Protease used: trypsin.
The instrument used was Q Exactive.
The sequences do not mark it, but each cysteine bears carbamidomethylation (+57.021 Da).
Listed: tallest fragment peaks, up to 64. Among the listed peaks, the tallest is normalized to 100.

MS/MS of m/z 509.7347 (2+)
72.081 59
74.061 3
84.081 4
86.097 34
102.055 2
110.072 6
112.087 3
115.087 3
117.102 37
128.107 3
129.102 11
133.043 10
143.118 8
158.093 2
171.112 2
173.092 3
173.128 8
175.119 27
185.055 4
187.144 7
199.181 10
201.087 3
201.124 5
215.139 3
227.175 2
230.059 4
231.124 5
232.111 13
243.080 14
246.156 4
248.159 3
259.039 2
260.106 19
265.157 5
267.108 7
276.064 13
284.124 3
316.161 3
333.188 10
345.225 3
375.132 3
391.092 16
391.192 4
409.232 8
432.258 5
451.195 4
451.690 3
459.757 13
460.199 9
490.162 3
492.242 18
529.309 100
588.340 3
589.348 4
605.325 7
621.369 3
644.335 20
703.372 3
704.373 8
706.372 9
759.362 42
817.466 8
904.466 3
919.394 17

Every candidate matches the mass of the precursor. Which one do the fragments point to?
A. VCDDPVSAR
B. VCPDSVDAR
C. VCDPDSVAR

Pick A, VCDDPVSAR.

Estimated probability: 99%
Assignments:
175.119 → y1
246.156 → y2
333.188 → y3
432.258 → y4
529.309 → y5
265.157 → y5^2
644.335 → y6
759.362 → y7
919.394 → y8
460.199 → y8^2
260.106 → b2
375.132 → b3
490.162 → b4
158.093 → y1-NH3
316.161 → y3-NH3
451.195 → y8-H2O^2
451.690 → y8-NH3^2
232.111 → a2
276.064 → int. CD
391.092 → int. CDD
72.081 → imm V
112.087 → imm R-NH3
133.043 → imm C(cam)